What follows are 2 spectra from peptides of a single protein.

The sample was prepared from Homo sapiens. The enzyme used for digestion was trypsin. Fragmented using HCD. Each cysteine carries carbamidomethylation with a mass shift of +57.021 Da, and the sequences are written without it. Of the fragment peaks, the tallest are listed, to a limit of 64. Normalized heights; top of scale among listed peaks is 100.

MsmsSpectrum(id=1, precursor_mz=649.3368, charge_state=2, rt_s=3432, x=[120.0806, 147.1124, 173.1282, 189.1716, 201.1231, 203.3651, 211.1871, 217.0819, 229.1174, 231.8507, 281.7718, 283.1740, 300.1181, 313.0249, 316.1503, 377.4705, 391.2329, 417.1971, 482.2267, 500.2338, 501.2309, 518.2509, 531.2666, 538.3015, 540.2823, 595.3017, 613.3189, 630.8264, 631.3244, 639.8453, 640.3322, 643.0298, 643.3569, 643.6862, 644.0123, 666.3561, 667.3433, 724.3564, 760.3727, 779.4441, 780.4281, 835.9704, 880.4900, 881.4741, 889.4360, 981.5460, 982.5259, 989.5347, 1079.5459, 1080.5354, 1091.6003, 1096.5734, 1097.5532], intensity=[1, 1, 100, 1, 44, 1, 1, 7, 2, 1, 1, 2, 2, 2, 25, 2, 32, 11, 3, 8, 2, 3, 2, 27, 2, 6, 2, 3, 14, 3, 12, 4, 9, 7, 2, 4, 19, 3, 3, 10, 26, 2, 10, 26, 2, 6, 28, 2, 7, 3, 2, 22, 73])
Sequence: SLDTTLQ(deam)FPFK
Confidence: secure
Ion assignments:
imm. F: 120.0806
y1: 147.1124
a2: 173.1282
b2: 201.1231
internal DT: 217.0819
internal LD: 229.1174
b3: 316.1503
y3: 391.2329
b4: 417.1971
b5-H2O: 500.2338
b5: 518.2509
y4: 538.3015
b6-H2O: 613.3189
b6: 631.3244
parent-H2O++: 640.3322
y5: 667.3433
b7: 760.3727
y6: 780.4281
y7: 881.4741
b8-H2O: 889.4360
y8: 982.5259
y9-H2O: 1079.5459
y9: 1097.5532

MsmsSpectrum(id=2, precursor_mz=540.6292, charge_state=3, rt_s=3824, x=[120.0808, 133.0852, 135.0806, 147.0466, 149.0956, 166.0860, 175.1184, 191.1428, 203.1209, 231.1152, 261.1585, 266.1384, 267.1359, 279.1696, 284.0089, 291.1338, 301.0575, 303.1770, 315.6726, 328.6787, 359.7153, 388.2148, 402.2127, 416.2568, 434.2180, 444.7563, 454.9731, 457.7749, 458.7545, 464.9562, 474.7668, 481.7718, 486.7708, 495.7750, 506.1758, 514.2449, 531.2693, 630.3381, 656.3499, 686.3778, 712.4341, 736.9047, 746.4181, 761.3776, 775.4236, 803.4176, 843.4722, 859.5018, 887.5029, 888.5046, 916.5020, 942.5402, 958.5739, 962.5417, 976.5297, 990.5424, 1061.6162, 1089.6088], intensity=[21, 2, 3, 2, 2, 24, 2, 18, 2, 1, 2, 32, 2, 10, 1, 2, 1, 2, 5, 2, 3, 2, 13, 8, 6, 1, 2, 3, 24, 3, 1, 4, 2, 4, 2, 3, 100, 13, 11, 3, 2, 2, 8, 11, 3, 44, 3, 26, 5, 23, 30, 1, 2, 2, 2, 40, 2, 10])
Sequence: FTLRDLLMVPMQR
Confidence: secure
Ion assignments:
imm. F: 120.0808
y1: 175.1184
b2-H2O: 231.1152
y4++: 266.1384
y2: 303.1770
y5++: 315.6726
y3: 434.2180
b8-H2O++: 486.7708
b8++: 495.7750
y4-NH3: 514.2449
y4: 531.2693
y5: 630.3381
y11++: 686.3778
y12++: 736.9047
b6: 746.4181
y6: 761.3776
b7: 859.5018
a8: 962.5417
b8: 990.5424
a9: 1061.6162
b9: 1089.6088

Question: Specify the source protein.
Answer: Proto-oncogene vav (VAV1, P15498).

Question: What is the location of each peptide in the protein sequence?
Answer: FTLRDLLMVPMQR (320-332), SLDTTLQFPFK (756-766).

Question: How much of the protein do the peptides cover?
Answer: The peptides cover 24 of the 845 residues, i.e. 3%.